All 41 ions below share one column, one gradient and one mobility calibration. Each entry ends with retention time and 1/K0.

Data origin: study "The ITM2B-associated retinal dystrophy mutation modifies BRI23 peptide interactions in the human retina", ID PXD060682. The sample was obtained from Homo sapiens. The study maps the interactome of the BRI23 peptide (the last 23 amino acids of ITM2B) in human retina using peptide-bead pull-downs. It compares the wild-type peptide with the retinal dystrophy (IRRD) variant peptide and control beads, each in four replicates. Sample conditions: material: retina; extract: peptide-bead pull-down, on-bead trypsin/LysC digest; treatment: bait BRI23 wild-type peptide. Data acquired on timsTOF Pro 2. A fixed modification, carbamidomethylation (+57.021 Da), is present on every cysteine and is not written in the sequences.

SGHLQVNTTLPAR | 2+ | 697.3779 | 15.6 min | 0.987
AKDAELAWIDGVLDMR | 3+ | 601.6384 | 42.2 min | 0.869
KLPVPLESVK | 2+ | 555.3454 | 22.8 min | 0.915
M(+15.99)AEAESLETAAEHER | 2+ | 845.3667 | 18.9 min | 1.122
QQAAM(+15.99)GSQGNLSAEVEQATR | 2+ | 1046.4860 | 25.2 min | 1.178
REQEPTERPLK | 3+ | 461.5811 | 6.3 min | 0.765
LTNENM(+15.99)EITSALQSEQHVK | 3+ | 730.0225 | 27.1 min | 0.995
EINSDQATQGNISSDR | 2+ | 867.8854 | 10.1 min | 1.071
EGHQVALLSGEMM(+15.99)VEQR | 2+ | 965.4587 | 29.9 min | 1.160
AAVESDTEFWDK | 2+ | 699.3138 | 25.0 min | 0.974
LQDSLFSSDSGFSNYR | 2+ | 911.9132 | 32.0 min | 1.131
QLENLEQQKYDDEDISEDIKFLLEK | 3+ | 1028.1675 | 41.8 min | 1.095
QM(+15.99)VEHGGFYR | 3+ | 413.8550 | 12.3 min | 0.796
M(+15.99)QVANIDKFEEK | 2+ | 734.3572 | 16.2 min | 1.055
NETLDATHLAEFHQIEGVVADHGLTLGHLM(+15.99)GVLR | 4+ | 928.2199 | 41.4 min | 1.140
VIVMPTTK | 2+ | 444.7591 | 16.9 min | 0.790
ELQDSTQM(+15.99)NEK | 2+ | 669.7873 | 8.5 min | 0.948
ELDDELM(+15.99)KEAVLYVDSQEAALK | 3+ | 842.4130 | 41.6 min | 1.079
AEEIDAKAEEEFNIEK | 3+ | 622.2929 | 24.0 min | 0.895
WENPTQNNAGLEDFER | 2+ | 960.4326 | 28.7 min | 1.120
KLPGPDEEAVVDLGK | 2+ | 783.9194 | 25.4 min | 1.043
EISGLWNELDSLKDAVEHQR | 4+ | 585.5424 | 42.1 min | 0.881
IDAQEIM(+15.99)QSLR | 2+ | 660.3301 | 37.6 min | 0.930
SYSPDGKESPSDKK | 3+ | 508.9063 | 5.2 min | 0.783
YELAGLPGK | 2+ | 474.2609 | 22.6 min | 0.819
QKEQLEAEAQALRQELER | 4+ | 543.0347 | 32.9 min | 0.868
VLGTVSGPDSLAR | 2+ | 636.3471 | 20.1 min | 0.943
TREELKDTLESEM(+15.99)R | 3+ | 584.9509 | 20.0 min | 0.858
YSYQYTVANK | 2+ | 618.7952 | 15.2 min | 0.922
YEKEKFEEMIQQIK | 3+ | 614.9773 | 29.6 min | 0.870
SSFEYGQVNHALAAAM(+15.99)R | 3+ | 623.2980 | 31.1 min | 0.907
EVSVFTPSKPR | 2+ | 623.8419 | 15.5 min | 0.976
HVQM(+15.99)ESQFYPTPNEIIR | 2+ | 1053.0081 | 31.0 min | 1.203
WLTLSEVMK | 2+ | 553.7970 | 37.3 min | 0.870
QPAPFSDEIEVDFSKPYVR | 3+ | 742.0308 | 35.4 min | 0.984
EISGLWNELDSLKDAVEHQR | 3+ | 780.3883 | 42.1 min | 1.004
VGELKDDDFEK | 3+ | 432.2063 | 13.5 min | 0.758
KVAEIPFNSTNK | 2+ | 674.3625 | 16.2 min | 0.975
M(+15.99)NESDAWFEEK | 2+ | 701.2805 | 23.2 min | 0.973
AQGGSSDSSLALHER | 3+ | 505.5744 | 10.2 min | 0.816
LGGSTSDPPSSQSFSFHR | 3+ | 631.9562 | 19.6 min | 0.872